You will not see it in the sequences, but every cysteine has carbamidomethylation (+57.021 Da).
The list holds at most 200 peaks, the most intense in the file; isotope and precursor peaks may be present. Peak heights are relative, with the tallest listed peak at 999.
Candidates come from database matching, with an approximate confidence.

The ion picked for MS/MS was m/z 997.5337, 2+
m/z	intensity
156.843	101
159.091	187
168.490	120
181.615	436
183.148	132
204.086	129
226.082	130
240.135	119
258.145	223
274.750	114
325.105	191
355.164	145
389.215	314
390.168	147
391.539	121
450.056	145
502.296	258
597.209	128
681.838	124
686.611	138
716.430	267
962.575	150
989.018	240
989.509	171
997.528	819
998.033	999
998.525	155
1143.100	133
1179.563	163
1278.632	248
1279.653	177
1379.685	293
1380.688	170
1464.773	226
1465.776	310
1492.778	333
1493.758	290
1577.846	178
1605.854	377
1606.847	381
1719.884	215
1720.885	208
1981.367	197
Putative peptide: SAFGNVNRWFVTILNQK
Confidence: 0.90
Close rivals: none
Modified residues: none
Chemical formula: C92H140N26O24
Calculated monoisotopic mass: 1993.0534 Da
Share of listed intensity explained: 64%
Bonds covered: 7 of 16
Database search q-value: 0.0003
Order not fixed by the main ion series: S1-W9, Q16-K17
Assigned peaks: imm(W) at 159.091, y2-NH3 at 258.145, y3 at 389.215, y4 at 502.296, b12-NH3 2+ at 681.838, y6 at 716.430, y8 at 962.575, precursor-NH3 2+ at 989.018, precursor 2+ at 997.528, precursor 2+ M+1 at 998.033, b10 at 1179.563, b11 at 1278.632, b12 at 1379.685, b12 M+1 at 1380.688, a13 at 1464.773, a13 M+1 at 1465.776, b13 at 1492.778, b14 at 1605.854, b14 M+1 at 1606.847, b15 at 1719.884, b15 M+1 at 1720.885

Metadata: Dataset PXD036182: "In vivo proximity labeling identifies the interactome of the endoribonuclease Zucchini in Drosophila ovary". Species of origin: Drosophila melanogaster. Sample conditions: material: ovary; extract: streptavidin-enriched biotinylated peptides. Proteins were cut into peptides with trypsin. The peptide ions were fragmented by HCD; the mass spectrometer was Orbitrap Eclipse.